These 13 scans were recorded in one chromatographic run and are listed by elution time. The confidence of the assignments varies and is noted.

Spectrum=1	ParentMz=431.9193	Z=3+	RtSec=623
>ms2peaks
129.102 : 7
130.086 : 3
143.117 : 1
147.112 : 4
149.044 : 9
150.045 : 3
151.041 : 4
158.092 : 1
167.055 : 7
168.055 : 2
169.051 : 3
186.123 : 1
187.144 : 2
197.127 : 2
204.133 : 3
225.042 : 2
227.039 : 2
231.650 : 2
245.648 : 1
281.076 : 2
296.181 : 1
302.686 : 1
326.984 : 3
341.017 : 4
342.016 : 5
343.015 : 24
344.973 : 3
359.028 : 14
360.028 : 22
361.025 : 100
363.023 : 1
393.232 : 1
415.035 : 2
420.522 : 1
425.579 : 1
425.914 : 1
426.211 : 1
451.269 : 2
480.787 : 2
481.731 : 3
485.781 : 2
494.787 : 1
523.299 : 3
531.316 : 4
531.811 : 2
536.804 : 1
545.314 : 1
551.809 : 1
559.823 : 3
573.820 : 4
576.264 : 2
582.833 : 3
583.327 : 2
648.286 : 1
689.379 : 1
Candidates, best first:
- RRPPPPLSSTGK as its M+1 isotope	75%
Neutral mass: 1292.736 Da (M+1 peak)
Ions assigned: y1 147.112, y2 204.133, y7 689.379, b5(2+) 302.686, b8(2+) 451.269, b9(2+) 494.787, b10(2+) 545.314, b11(2+) 573.820, y1-H2O 129.102, y1-NH3 130.086, y2-H2O 186.123, y11-H2O(2+) 559.823, b2-NH3 296.181, b3-NH3 393.232, b4-NH3(2+) 245.648, b9-H2O(2+) 485.781, parent-H2O(3+) 425.579, parent-NH3(3+) 425.914

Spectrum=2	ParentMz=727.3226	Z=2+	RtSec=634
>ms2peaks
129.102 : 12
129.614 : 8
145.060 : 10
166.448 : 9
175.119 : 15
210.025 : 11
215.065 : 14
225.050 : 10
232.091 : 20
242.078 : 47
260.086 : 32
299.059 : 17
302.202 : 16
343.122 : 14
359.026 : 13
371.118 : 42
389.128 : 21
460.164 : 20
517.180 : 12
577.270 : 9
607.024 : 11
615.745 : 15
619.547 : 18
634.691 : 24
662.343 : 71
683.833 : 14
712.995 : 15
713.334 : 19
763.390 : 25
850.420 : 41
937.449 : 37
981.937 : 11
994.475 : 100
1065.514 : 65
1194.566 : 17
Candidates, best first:
- [Carbamidomethyl]-DSEAGSSTPTTSTR	55%
- D[Carbamidomethyl]SEAGSSTPTTSTR	20%
Same sequence; the site is what is uncertain.
Neutral mass: 1452.631 Da
Ions assigned under the best match: y1 175.119, y6 662.343, y7 763.390, y8 850.420, y9 937.449, y10 994.475, y11 1065.514, y12 1194.566, b2 260.086, b3 389.128, b4 460.164, b5 517.180, b2-H2O 242.078, b3-H2O 371.118, a1 145.060, a2 232.091

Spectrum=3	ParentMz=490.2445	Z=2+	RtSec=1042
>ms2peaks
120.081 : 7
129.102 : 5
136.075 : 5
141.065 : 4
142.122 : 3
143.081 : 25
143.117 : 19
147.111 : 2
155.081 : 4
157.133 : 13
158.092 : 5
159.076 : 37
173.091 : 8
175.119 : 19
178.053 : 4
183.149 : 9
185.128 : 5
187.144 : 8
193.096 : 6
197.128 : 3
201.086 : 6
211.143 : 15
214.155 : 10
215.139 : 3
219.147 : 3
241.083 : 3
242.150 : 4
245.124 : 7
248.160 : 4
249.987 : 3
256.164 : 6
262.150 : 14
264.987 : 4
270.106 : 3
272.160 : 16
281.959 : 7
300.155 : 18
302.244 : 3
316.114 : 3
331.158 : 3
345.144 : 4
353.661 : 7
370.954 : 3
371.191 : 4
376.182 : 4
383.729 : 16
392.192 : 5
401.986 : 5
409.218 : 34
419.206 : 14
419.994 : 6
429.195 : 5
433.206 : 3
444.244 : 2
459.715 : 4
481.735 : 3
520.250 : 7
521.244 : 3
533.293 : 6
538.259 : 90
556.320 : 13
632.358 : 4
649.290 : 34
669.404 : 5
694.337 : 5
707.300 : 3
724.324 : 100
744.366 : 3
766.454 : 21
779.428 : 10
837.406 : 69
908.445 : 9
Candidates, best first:
- AALE[Carbamidomethyl]EFSR	75%
Neutral mass: 978.474 Da
Ions assigned: y1 175.119, y2 262.150, y3 409.218, y4 538.259, y5 724.324, y6 837.406, y6(2+) 419.206, y7 908.445, b2 143.081, b3 256.164, y1-NH3 158.092, y2-NH3 245.124, y3-NH3 392.192, y4-H2O 520.250, y5-NH3 707.300, y5-H2O(2+) 353.661, parent-NH3(2+) 481.735, internal AL-CO 157.133, internal AL 185.128, internal LE[Carbamidomethyl]-CO 272.160, internal LE[Carbamidomethyl] 300.155, internal E[Carbamidomethyl]E 316.114, internal ALE[Carbamidomethyl] 371.191, internal LE[Carbamidomethyl]E 429.195, imm. F 120.081

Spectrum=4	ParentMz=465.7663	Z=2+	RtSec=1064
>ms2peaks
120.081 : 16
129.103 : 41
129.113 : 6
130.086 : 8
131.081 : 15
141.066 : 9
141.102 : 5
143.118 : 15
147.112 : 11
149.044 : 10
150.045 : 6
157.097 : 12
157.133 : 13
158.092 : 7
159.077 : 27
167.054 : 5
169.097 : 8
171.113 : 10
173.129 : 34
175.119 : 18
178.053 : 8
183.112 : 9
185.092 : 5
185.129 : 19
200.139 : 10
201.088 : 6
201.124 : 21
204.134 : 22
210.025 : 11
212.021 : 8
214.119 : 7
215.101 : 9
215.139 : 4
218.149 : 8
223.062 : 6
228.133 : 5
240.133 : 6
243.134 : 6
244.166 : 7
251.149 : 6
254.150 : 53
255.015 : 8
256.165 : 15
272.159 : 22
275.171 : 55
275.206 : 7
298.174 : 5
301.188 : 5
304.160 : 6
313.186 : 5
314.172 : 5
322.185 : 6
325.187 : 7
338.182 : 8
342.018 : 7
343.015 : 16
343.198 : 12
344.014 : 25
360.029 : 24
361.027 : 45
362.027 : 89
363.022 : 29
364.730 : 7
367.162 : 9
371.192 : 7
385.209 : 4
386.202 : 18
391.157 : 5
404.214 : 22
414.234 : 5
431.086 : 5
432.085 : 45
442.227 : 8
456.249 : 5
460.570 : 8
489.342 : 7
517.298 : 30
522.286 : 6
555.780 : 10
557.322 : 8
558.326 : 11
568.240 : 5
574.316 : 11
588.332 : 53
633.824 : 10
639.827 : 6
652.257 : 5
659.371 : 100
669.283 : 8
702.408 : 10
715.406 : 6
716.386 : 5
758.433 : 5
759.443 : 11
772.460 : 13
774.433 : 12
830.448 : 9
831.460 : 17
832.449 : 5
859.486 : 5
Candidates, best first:
- ASIAALE[Carbamidomethyl]AK	75%
Neutral mass: 929.518 Da
Ions assigned: y1 147.112, y2 218.149, y3 404.214, y4 517.298, y5 588.332, y6 659.371, y7 772.460, y8 859.486, b2 159.077, b3 272.159, b4 343.198, b5 414.234, y1-H2O 129.103, y1-NH3 130.086, y2-H2O 200.139, y2-NH3 201.124, y3-H2O 386.202, b2-H2O 141.066, b3-H2O 254.150, b4-H2O 325.187, a2 131.081, a3 244.166, internal IAA 256.165, internal ALE[Carbamidomethyl] 371.192, internal AALE[Carbamidomethyl] 442.227

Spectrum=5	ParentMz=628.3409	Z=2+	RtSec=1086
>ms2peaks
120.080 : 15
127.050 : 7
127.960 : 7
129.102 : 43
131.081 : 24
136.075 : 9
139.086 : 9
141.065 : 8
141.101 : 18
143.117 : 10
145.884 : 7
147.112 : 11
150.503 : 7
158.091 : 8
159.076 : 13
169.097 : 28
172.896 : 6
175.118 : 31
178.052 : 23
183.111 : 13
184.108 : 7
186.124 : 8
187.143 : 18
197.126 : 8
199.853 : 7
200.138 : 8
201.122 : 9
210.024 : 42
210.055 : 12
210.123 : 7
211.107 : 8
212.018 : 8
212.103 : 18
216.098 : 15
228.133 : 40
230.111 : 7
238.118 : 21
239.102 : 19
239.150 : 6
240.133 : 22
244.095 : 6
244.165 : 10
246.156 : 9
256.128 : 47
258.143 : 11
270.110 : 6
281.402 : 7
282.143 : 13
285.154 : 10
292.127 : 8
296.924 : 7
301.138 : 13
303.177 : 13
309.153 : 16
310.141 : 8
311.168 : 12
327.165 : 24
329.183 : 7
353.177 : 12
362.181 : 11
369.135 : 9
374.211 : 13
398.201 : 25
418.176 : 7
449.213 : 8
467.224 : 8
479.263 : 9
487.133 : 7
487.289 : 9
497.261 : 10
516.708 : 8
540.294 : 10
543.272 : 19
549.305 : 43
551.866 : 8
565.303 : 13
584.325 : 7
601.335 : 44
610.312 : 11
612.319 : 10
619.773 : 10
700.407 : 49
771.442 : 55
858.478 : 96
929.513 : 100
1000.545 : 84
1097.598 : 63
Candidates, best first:
- [Carbamidomethyl]-TPAASAVNLAGAR	80%
Neutral mass: 1254.667 Da
Ions assigned: y1 175.118, y2 246.156, y3 303.177, y4 374.211, y6 601.335, y7 700.407, y8 771.442, y9 858.478, y10 929.513, y11 1000.545, y12 1097.598, y12(2+) 549.305, b1 159.076, b2 256.128, b3 327.165, b4 398.201, y1-NH3 158.091, y12-H2O(2+) 540.294, b2-H2O 238.118, b3-H2O 309.153, b5-H2O 467.224, a1 131.081, a2 228.133, internal PA-CO 141.101, internal PA 169.097, internal AAS-H2O 212.103, internal AAS 230.111, internal PAA 240.133, internal SAV 258.143, internal AVN 285.154, internal ASAV 329.183

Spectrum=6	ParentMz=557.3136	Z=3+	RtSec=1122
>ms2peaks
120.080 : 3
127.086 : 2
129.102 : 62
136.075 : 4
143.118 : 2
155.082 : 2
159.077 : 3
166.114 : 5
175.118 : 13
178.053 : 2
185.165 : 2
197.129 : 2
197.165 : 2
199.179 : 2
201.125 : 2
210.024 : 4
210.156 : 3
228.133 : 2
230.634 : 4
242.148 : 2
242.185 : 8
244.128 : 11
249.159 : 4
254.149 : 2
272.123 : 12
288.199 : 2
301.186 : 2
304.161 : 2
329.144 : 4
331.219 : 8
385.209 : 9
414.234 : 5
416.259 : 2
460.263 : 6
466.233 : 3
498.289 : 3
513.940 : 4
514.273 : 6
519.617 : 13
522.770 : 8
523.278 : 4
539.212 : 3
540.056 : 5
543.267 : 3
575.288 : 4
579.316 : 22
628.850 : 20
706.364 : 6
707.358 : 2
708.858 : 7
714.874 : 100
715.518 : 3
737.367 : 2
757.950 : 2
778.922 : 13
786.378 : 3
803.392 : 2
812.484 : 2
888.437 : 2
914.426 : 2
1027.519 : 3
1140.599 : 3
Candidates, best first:
- LKD[Carbamidomethyl]VLLQVEDERR	90%
Modifications: carbamidomethylation on D3
Error: +1.8 ppm
Neutral mass: 1668.919 Da
Ions assigned: y1 175.118, y2 331.219, y2(2+) 166.114, y3 460.263, y3(2+) 230.634, y4 575.288, y6 803.392, y7(2+) 466.233, y8(2+) 522.770, y9(2+) 579.316, y10(2+) 628.850, y11(2+) 714.874, y12(2+) 778.922, y12(3+) 519.617, b2 242.185, b3 414.234, y6-NH3 786.378, y7-NH3 914.426, y8-NH3 1027.519, y9-NH3 1140.599, y11-NH3(2+) 706.364, internal QV 228.133, internal LQ 242.148, internal D[Carbamidomethyl]V-CO 244.128, internal D[Carbamidomethyl]V 272.123, internal D[Carbamidomethyl]VL 385.209, internal D[Carbamidomethyl]VLL 498.289

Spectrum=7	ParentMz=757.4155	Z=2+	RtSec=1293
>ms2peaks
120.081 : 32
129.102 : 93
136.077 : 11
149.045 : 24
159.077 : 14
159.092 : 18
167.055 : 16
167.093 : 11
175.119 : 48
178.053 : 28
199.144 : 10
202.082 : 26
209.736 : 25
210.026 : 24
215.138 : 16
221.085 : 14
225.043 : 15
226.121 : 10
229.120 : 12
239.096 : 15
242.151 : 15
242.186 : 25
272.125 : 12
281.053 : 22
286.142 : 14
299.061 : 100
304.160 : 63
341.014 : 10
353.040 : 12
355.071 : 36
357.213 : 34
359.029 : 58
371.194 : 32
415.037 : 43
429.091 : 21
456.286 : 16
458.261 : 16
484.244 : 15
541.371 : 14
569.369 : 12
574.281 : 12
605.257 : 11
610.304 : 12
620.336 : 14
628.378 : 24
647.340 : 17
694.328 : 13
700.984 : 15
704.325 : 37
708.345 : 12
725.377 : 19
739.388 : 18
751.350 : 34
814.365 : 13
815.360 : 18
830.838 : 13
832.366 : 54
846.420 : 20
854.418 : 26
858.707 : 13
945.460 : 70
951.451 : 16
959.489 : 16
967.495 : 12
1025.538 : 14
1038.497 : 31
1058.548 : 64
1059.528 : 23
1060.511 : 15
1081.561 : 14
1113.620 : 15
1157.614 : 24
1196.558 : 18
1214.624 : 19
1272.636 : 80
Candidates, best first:
- LKDVLLQVED[Carbamidomethyl]ER	45%
- LKDVLLQVE[Carbamidomethyl]DER	30%
Same sequence; the site is what is uncertain.
Neutral mass: 1512.816 Da
Ions assigned under the best match: y1 175.119, y2 304.160, y4 605.257, y5 704.325, y6 832.366, y7 945.460, y8 1058.548, y9 1157.614, y10 1272.636, b2 242.186, b3 357.213, b4 456.286, b5 569.369, y6-H2O 814.365, y6-NH3 815.360, a5 541.371

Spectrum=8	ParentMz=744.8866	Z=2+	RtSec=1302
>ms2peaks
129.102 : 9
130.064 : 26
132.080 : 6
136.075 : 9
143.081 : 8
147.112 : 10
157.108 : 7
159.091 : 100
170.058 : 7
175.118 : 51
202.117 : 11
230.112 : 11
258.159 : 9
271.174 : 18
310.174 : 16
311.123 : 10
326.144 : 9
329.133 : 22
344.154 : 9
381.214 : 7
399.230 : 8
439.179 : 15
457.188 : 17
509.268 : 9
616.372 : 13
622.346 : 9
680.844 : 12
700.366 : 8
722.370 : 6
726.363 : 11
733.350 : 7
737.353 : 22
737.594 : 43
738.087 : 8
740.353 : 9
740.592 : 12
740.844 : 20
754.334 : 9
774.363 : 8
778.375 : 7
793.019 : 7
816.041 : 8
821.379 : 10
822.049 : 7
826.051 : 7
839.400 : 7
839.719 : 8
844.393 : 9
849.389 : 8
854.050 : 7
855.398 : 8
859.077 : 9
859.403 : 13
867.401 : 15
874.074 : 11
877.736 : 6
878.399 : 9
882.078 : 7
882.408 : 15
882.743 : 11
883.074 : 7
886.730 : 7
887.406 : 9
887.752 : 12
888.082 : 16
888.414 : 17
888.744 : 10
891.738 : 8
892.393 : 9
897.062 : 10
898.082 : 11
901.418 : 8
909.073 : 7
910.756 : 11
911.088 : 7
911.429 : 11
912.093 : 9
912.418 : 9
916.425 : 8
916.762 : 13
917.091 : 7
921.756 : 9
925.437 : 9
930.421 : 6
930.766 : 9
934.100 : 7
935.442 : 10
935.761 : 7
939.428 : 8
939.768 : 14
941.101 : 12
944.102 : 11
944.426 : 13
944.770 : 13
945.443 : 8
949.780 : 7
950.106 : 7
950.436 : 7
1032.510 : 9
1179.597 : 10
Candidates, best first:
- [Carbamidomethyl]-AGGTLC[Carbamidomethyl]HILGAAYK	35%
Neutral mass: 1487.759 Da
Ions assigned: y1 147.112, y2 310.174, y3 381.214, y5 509.268, y6 622.346, y9 1032.510, y13(2+) 680.844, b4 344.154, b7 754.334, b8 867.401, b12 1179.597, y1-H2O 129.102, b4-H2O 326.144, b8-H2O 849.389, imm. Y 136.075

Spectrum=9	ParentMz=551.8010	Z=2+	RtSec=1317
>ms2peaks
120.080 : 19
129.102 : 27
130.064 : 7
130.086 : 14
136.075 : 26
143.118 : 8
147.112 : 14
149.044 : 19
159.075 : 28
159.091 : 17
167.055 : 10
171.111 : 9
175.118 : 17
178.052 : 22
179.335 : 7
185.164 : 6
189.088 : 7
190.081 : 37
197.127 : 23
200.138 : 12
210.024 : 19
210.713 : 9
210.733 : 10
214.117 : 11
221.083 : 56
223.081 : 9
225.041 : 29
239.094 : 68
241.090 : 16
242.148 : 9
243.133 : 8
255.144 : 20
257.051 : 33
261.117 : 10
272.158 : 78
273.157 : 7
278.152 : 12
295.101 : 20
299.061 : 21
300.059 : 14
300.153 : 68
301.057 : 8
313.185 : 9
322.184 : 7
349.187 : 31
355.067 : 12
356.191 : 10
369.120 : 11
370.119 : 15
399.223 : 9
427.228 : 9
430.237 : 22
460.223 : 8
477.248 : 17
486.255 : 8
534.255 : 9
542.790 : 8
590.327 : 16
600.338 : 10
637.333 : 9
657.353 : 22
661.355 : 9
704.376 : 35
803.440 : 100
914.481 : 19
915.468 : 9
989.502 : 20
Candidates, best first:
- LE[Carbamidomethyl]VNLQAMK	60%
- [Carbamidomethyl]-LEVNLQAMK	25%
Same sequence; the site is what is uncertain.
Neutral mass: 1101.587 Da
Ions assigned under the best match: y1 147.112, y2 278.152, y3 349.187, y4 477.248, y5 590.327, y6 704.376, y7 803.440, y8 989.502, b2 300.153, b3 399.223, y1-H2O 129.102, y1-NH3 130.086, y4-NH3 460.223, y8-H2O(2+) 486.255, a2 272.158, parent-H2O(2+) 542.790, internal LQA 313.185, internal NLQ 356.191, internal NLQA 427.228

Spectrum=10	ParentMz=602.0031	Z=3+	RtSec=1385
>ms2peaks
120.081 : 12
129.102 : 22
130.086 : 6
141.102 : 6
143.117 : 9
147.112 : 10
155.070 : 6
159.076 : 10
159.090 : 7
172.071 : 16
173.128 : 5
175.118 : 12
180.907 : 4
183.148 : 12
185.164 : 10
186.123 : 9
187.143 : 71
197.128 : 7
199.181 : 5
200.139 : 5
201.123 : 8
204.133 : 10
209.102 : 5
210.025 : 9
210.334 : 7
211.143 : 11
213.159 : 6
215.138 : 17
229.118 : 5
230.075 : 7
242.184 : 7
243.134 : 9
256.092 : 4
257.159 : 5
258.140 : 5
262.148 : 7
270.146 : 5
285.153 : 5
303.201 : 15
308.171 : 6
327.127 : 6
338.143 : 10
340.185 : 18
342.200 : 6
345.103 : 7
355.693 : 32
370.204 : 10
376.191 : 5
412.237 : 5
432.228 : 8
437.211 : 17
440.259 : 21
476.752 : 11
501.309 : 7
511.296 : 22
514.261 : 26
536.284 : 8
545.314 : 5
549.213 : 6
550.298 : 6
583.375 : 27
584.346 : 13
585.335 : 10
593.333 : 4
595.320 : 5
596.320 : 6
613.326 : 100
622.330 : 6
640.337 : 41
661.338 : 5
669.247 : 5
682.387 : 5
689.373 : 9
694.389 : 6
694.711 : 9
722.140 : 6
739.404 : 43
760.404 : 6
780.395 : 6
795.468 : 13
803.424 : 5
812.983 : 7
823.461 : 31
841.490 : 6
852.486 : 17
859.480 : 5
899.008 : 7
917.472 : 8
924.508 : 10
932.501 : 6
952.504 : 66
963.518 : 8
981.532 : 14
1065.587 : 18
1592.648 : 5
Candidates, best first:
- VREEVPLELVEAH[Carbamidomethyl]VK	40%
Neutral mass: 1802.987 Da
Ions assigned: y1 147.112, y3 440.259, y4 511.296, y5 640.337, y6 739.404, y6(2+) 370.204, y7 852.486, y8 981.532, b4 514.261, b5 613.326, b6(2+) 355.693, b7 823.461, b7(2+) 412.237, b8 952.504, b8(2+) 476.752, b9 1065.587, y1-H2O 129.102, y1-NH3 130.086, y5-H2O 622.330, y8-H2O 963.518, b5-H2O 595.320, a5 585.335, a7 795.468, a8 924.508, parent-NH3(3+) 596.320, internal PL-CO 183.148, internal LV-CO 185.164, internal VP 197.128, internal EV-CO 201.123, internal PL 211.143, internal LV 213.159, internal LE-CO 215.138, internal EV 229.118, internal LE 243.134, internal PLE 340.185, internal ELV 342.200

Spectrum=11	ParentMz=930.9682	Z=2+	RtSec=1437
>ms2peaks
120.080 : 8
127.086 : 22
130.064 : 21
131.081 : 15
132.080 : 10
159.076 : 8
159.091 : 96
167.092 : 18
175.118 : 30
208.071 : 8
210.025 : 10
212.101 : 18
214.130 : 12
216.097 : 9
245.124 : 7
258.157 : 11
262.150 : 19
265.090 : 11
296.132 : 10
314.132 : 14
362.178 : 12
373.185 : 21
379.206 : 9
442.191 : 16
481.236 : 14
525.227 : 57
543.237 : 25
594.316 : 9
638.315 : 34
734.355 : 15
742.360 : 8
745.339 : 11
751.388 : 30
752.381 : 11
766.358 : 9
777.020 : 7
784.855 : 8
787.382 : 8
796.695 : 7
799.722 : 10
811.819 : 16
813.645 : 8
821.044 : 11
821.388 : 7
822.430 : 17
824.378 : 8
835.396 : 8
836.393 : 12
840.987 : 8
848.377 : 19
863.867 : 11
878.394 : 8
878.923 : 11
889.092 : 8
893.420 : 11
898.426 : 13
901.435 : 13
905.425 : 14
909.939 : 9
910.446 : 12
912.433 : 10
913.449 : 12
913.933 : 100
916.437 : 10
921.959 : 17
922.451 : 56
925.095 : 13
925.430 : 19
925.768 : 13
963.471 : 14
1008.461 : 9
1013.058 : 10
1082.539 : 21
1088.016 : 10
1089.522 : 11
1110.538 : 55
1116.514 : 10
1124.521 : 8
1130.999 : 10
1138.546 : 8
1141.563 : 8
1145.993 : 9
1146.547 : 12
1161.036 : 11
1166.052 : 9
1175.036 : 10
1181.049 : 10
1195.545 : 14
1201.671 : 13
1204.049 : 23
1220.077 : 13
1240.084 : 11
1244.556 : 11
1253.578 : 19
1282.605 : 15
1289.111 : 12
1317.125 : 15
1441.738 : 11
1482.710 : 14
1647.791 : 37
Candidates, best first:
- [Carbamidomethyl]-RPAGGPQNQFPFQFGR	35%
Neutral mass: 1859.922 Da
Ions assigned: y1 175.118, y3 379.206, y6 751.388, y15 1647.791, b1 214.130, b9 963.471, b10 1110.538, b13 1482.710, y3-NH3 362.178, y6-NH3 734.355, b15-NH3(2+) 835.396, a10 1082.539, parent-H2O(2+) 921.959, parent-NH3(2+) 922.451, imm. F 120.080

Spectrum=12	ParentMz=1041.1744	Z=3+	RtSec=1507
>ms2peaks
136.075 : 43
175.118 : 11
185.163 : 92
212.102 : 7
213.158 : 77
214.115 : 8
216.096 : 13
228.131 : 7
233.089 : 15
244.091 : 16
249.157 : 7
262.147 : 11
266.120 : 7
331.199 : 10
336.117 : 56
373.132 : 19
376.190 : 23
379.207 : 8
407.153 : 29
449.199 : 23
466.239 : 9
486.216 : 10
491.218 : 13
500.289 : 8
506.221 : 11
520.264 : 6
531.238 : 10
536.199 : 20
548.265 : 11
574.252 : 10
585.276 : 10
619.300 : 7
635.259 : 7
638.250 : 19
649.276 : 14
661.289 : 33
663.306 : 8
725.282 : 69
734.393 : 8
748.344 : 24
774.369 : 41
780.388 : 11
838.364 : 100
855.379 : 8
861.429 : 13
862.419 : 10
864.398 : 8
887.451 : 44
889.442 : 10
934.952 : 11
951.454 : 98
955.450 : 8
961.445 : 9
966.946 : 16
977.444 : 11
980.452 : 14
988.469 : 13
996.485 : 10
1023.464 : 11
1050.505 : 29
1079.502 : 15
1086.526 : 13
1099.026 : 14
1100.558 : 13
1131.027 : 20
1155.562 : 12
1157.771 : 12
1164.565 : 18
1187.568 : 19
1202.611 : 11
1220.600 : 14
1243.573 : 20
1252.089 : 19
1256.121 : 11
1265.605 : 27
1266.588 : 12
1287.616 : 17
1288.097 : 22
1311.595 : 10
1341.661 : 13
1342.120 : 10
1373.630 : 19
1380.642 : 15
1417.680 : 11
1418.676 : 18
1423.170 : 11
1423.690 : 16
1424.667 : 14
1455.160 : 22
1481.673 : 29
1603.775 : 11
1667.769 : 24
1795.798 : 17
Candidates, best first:
- VLYD[Carbamidomethyl]AEISQIHQSVTDTNVILSM[Oxidation]DNSR	90%
Modifications: carbamidomethylation on D4 and oxidation on M23
Error: -0.6 ppm
Neutral mass: 3120.501 Da
Ions assigned: y1 175.118, y2 262.147, y3 376.190, y4 491.218, y5 638.250, y6 725.282, y7 838.364, y8 951.454, y9 1050.505, y10 1164.565, y11 1265.605, y12 1380.642, y13 1481.673, y15 1667.769, y17(2+) 966.946, y20(2+) 1131.027, y21(2+) 1187.568, y22(2+) 1252.089, y23(2+) 1287.616, y24(2+) 1373.630, y25(2+) 1455.160, b2 213.158, b4 548.265, b5 619.300, b6 748.344, b7 861.429, y5-CH4SO 574.252, y7-CH4SO 774.369, y8-CH4SO 887.451, y10-CH4SO 1100.558, y13-CH4SO 1417.680, y15-CH4SO 1603.775, y17-CH4SO(2+) 934.952, y22-NH3(2+) 1243.573, y25-CH4SO(2+) 1423.170, b15-H2O(2+) 862.419, a2 185.163, internal NV 214.115, internal SQ 216.096, internal D[Carbamidomethyl]A 244.091, internal HQ 266.120, internal YD[Carbamidomethyl] 336.117, internal D[Carbamidomethyl]AE 373.132, internal QIH 379.207, internal YD[Carbamidomethyl]A 407.153, internal LYD[Carbamidomethyl] 449.199, internal SQIH 466.239, internal D[Carbamidomethyl]AEI 486.216, imm. Y 136.075, y13-CH4SO M+1 1418.676

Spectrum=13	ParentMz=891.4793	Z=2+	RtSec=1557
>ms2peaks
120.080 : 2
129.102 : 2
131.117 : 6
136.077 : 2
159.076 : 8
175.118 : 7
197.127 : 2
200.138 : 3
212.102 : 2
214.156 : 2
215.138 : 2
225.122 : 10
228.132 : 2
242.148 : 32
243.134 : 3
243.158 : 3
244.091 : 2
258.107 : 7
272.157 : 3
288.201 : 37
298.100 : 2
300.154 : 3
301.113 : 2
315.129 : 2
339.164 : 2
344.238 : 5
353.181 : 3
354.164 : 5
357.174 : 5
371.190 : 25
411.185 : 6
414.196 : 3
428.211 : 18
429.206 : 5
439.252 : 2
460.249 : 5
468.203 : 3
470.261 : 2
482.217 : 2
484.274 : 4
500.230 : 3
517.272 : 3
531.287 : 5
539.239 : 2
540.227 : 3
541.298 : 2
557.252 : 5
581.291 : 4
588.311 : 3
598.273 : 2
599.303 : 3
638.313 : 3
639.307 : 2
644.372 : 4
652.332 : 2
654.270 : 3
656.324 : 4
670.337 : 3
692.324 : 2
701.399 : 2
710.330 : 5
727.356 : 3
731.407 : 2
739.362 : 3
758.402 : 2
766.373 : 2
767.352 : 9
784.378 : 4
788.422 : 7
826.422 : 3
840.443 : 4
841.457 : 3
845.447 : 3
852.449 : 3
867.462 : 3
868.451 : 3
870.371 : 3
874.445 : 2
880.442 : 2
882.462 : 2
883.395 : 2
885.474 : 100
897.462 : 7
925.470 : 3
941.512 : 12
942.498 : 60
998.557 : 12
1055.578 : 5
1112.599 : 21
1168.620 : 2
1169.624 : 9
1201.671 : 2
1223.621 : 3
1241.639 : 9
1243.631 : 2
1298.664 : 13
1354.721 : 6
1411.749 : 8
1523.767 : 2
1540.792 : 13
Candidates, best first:
- IQELE[Carbamidomethyl]NLPGSLAGDLR	35%
Neutral mass: 1780.944 Da
Ions assigned: y1 175.118, y2 288.201, y4 460.249, y5 531.287, y6 644.372, y7 731.407, y8 788.422, y9 885.474, y10 998.557, y11 1112.599, y12 1298.664, y13 1411.749, y14 1540.792, b2 242.148, b3 371.190, b4 484.274, b5 670.337, b6 784.378, b7 897.462, y9-H2O 867.462, y9-NH3 868.451, y14-NH3 1523.767, b2-NH3 225.122, b3-H2O 353.181, b3-NH3 354.164, b5-H2O 652.332, b6-H2O 766.373, b6-NH3 767.352, b7-NH3 880.442, a2 214.156, parent-H2O(2+) 882.462, internal NL-CO 200.138, internal EL-CO 215.138, internal NL 228.132, internal EL 243.134, internal AGD 244.091, internal QE 258.107, internal SLA 272.157, internal LE[Carbamidomethyl] 300.154, internal E[Carbamidomethyl]N 301.113, internal LAGD 357.174, internal LE[Carbamidomethyl]N 414.196, internal QELE[Carbamidomethyl] 557.252

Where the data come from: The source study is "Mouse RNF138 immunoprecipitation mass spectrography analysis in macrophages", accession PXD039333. The sample material stems from Mus musculus. Co-immunoprecipitates from RAW264.7 cells separated by SDS-PAGE, silver stained, in-gel reduced (DTT), alkylated (IAM), trypsin digested; nano-LC on C18 trap and analytical column (EASY-nLC 1200) with Q Exactive HF. Sample conditions: strain: RAW264.7; material: macrophage cells; extract: co-immunoprecipitate, in-gel tryptic digest. The enzyme used for digestion was trypsin. MS/MS on Q Exactive HF, fragmentation by HCD.